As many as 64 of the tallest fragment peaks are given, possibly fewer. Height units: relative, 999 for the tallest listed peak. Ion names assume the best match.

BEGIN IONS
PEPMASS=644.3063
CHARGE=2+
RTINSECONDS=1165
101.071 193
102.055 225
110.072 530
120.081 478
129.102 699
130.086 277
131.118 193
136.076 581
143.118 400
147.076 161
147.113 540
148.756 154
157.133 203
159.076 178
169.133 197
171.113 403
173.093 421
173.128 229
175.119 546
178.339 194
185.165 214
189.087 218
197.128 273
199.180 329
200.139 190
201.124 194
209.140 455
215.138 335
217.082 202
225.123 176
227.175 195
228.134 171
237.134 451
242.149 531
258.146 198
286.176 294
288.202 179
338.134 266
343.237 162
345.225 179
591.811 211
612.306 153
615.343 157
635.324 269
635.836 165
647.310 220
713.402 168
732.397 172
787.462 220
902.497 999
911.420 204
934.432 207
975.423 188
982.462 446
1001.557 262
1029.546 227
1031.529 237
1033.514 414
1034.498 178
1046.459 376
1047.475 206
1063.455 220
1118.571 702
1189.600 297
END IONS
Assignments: 147.11 (y1); 975.42 (y8); 1046.46 (y9); 242.15 (b2); 129.10 (y1-H2O); 130.09 (y1-NH3); 911.42 (y8-CH4SO); 982.46 (y9-CH4SO); 225.12 (b2-NH3); 612.31 (precursor-CH4SO 2+); 101.07 (imm. Q); 120.08 (imm. F)
Peptide candidates:
1) LQASFDNFAM[+15.9949]K (0.90)
PTMs: oxidation on M10 | Theoretical neutral mass: 1286.5965 Da | Protein's organism: Vibrio cholerae | Stretches of unproven order: L1-Q2, S4-M10

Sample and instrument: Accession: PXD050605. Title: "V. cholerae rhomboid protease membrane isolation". Species: Vibrio cholerae O1 biovar El Tor str. N16961. Recorded for this sample: strain: N16961; material: membrane fraction; fraction: gel band 10. Cleaved with trypsin. Acquired on Orbitrap Fusion Lumos.